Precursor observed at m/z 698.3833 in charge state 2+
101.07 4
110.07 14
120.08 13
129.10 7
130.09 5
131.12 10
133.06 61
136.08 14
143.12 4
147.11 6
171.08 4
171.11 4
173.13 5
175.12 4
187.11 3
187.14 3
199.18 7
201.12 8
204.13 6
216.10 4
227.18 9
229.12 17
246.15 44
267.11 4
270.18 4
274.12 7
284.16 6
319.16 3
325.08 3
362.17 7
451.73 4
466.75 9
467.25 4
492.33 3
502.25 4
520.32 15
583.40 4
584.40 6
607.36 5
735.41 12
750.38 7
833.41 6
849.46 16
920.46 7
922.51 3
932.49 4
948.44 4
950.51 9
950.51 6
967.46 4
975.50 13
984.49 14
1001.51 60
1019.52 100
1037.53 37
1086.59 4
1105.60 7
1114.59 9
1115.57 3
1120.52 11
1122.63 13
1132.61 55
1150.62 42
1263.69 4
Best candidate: VGLLHSQNTSLIN (0.50) or VGLLHSQNTSLLN (0.50)
These differ only by I and L, which have the same mass.
What each peak is, assuming the first: 133.06 -> y1 | 246.15 -> y2 | 270.18 -> b3 | 520.32 -> b5 | 607.36 -> b6 | 735.41 -> b7 | 849.46 -> b8 | 950.51 -> b9 | 1037.53 -> b10 | 1150.62 -> b11 | 229.12 -> y2-NH3 | 932.49 -> b9-H2O | 466.75 -> b9-H2O^2+ | 467.25 -> b9-NH3^2+ | 1019.52 -> b10-H2O | 1132.61 -> b11-H2O | 129.10 -> a2 | 492.33 -> a5 | 922.51 -> a9 | 1122.63 -> a11 | 143.12 -> internal-GL-CO | 171.11 -> internal-GL | 173.13 -> internal-SL-CO | 199.18 -> internal-LL-CO | 201.12 -> internal-SL | 216.10 -> internal-SQ | 227.18 -> internal-LL | 101.07 -> Q immonium | 110.07 -> H immonium

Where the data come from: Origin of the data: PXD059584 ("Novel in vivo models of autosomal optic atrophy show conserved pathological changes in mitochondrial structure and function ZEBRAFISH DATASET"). The sample was prepared from Danio rerio. The sample: material: larval heads. Enzyme: trypsin. Spectra from Q Exactive. Note that fragments of known charge are reported as if singly charged.